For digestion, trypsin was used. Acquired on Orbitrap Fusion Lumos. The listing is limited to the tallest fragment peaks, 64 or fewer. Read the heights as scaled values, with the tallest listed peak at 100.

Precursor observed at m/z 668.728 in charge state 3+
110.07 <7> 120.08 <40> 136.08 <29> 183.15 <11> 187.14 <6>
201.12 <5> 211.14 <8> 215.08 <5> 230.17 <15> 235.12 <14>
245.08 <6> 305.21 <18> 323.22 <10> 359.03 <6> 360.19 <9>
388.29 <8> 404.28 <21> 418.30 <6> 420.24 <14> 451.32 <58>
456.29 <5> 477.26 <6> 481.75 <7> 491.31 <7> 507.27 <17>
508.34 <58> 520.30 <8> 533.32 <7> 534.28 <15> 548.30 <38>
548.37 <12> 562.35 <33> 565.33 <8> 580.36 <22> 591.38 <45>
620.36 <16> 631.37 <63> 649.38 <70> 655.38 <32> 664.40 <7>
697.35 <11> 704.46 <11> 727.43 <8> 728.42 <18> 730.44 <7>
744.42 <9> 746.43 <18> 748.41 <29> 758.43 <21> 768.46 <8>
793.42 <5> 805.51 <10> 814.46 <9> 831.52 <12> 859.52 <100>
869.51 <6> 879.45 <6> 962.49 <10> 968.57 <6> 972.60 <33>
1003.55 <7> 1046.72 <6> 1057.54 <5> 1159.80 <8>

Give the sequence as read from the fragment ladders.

Precursor neutral mass is 2003.162 Da (m/z 668.728, charge state 3+).

y ions in order from the C-terminus, measured from water plus a proton (19.018):
y1 451.32: +432.30 = K(+304.21)
y2 508.34: +57.02 = G
y3 655.38: +147.04 = M(+15.99)
y4 768.46: +113.08 = L/I
y5 869.51: +101.05 = T
Remaining mass between the last y ion and MH+: 1134.66 = unidentified residues

Stepping through the b ions from the N-terminus, beginning from a proton (1.007):
b1 404.28: +403.27 = V with the terminal +304.21
b2 491.31: +87.03 = S
b3 562.35: +71.04 = A
b4 649.38: +87.03 = S
b5 746.43: +97.05 = P
b6 859.52: +113.09 = L/I
b7 972.60: +113.08 = L/I

Given the precursor mass, the b ion at 972.60 and the y ion at 869.51 break bonds that are 163.07 apart: Y

For the matched peptide, (+304.21)-VSASPLLYTLM(+15.99)GK(+304.21), the calculated mass is 2003.162 Da. The steps do not tell L from I, so the letters chosen there are not shown by the ladders.

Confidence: 0.99
Peak labels:
| m/z | ion |
|---|---|
| 451.32 | y1 |
| 508.34 | y2 |
| 655.38 | y3 |
| 768.46 | y4 |
| 869.51 | y5 |
| 404.28 | b1 |
| 491.31 | b2 |
| 562.35 | b3 |
| 649.38 | b4 |
| 746.43 | b5 |
| 859.52 | b6 |
| 972.60 | b7 |
| 591.38 | y3-64 |
| 704.46 | y4-64 |
| 805.51 | y5-64 |
| 968.57 | y6-64 |
| 631.37 | b4-18 |
| 728.42 | b5-18 |
| 831.52 | a6 |
| 183.15 | internal PL-28 |
| 211.14 | internal PL |
| 136.08 | imm(Y) |
| 305.21 | tag ion |
Looks chimeric with: (+304.21)-SDLQMTVLSFEK(+304.21)/3 at m/z 669.38, with b2 507.27, y2 580.36, b3 620.36, y3 727.43, b4 748.41, y4 814.46, b5 879.45